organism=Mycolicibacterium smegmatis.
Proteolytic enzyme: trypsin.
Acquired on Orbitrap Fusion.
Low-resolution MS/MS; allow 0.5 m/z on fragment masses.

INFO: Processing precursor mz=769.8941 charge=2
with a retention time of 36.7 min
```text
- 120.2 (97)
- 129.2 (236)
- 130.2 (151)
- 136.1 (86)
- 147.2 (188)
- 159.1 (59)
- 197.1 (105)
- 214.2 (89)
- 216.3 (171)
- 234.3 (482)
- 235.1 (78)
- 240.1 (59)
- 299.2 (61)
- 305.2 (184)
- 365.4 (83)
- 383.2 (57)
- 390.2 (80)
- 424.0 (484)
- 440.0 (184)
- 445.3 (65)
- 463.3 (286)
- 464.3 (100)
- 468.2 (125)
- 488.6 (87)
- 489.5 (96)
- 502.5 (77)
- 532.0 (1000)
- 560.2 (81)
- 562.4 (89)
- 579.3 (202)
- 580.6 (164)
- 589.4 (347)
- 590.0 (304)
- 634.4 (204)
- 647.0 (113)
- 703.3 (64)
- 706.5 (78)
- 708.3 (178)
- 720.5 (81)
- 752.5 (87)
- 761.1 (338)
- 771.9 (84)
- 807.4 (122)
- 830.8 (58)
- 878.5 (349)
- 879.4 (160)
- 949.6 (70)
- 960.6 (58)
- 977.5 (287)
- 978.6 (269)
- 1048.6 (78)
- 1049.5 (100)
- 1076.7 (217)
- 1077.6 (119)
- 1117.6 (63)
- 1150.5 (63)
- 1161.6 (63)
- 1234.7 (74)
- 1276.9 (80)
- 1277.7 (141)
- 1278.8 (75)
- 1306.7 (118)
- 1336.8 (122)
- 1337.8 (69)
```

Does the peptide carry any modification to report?
Nope.

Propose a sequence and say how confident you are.
1. GRYSDEVAVVTGASK (prob. 99%)

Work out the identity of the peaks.
y1: 147.2
y2: 234.3
y3: 305.2
y5: 463.3
y6: 562.4
b2: 214.2
b5: 579.3
b6: 708.3
b7: 807.4
b8: 878.5
b8 2+: 440.0
b9: 977.5
b9 2+: 489.5
b10: 1076.7
b11 2+: 589.4
b12: 1234.7
y1-H2O: 129.2
y2-H2O: 216.3
y5-H2O: 445.3
b2-NH3: 197.1
a9: 949.6
a10: 1048.6
a13: 1277.7
p-H2O 2+: 761.1
Imm-Y: 136.1
b8 isotope: 879.4
b10 isotope: 1077.6